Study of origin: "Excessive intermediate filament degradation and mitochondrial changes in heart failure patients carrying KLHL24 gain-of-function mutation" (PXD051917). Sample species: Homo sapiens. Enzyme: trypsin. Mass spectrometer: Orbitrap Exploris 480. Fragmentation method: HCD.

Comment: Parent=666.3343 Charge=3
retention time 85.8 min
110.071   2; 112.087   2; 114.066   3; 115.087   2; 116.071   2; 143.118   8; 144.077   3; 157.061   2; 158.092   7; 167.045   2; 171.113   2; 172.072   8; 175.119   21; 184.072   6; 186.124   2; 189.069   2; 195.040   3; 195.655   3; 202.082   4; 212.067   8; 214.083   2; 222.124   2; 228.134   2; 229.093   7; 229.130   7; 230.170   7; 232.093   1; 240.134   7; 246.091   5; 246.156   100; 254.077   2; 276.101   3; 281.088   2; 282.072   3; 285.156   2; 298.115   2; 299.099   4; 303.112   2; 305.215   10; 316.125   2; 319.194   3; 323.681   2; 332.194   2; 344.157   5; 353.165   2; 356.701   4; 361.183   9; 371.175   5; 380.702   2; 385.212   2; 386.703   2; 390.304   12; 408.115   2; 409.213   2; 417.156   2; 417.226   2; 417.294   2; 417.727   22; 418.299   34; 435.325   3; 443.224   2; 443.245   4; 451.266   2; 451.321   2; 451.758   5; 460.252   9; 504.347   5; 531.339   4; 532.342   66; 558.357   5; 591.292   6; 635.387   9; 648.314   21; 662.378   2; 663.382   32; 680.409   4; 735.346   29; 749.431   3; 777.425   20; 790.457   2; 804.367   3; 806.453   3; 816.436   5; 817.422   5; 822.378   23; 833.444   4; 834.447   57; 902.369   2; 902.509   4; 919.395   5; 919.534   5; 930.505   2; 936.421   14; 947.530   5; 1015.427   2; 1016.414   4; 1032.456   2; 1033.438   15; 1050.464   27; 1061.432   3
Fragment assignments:
mz,ion
175.119,y1
246.156,y2
361.183,y3
460.252,y4
591.292,y5
648.314,y6
735.346,y7
822.378,y8
936.421,y9
1050.464,y10
418.299,b1
532.342,b2
663.382,b3
777.425,b4
834.447,b5
947.530,b6
158.092,y1-NH3
229.130,y2-NH3
344.157,y3-NH3
443.224,y4-NH3
804.367,y8-H2O
919.395,y9-NH3
1032.456,y10-H2O
1033.438,y10-NH3
816.436,b5-H2O
817.422,b5-NH3
930.505,b6-NH3
390.304,a1
504.347,a2
635.387,a3
749.431,a4
806.453,a5
919.534,a6
143.118,internal GI-CO
144.077,internal NG-CO
171.113,internal GI
172.072,internal NG
184.072,internal NS-H2O
189.069,internal GM
202.082,internal NS
214.083,internal SSG-H2O
228.134,internal IN
229.093,internal NN
232.093,internal SSG
246.091,internal NM
276.101,internal SGM
285.156,internal NGI
298.115,internal NNS-H2O
303.112,internal MNG
316.125,internal NNS
417.156,internal NMNG
112.087,imm(R-NH3)
305.215,tag ion
Assignment: [TMTpro]-INMNGINNSSGMVDAR (prob. 0.99)
Molecular formula: C74[13C]7H138N24[15N]2O28S2
Calculated mass: 1995.9791 Da
Backbone bonds with an ion: 15 of 15
Precursor neutral mass: 1995.981 Da
Order not shown by the fragments: none